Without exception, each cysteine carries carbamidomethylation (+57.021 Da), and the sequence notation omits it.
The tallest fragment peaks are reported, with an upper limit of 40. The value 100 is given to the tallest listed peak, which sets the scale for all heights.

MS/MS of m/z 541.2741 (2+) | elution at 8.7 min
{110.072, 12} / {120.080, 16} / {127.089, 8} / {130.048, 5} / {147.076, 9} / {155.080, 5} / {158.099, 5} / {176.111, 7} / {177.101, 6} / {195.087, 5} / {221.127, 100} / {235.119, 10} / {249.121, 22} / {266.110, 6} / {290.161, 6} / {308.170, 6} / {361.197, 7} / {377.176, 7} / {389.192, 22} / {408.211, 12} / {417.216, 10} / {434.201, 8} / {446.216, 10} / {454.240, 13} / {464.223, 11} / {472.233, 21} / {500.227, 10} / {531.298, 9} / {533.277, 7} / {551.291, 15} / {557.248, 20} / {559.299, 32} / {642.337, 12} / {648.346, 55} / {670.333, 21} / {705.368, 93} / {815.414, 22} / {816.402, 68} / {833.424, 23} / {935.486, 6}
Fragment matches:
| m/z | ion |
|---|---|
| 147.076 | y1 |
| 454.240 | y4 |
| 551.291 | y5 |
| 648.346 | y6 |
| 705.368 | y7 |
| 833.424 | y8 |
| 417.216 | y8 2+ |
| 249.121 | b2 |
| 377.176 | b3 |
| 434.201 | b4 |
| 935.486 | b9 |
| 130.048 | y1-NH3 |
| 816.402 | y8-NH3 |
| 221.127 | a2 |
| 155.080 | int GP |
| 195.087 | int HG |
| 235.119 | int PH |
| 308.170 | int HGI |
| 389.192 | int GPPH |
| 110.072 | imm. H |
| 120.080 | imm. F |
Matches:
- TFQGPPHGIQ 0.99
PTMs: none
Calculated monoisotopic mass: 1080.5352 Da
Precursor error: -1.5 ppm
Explained intensity: 69%
Precursor neutral mass: 1080.534 Da
Peptide ends: one end was not made by the enzyme

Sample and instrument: The sample was sourced from Arabidopsis thaliana. Protease: trypsin. Note that the instrument was TripleTOF 5600.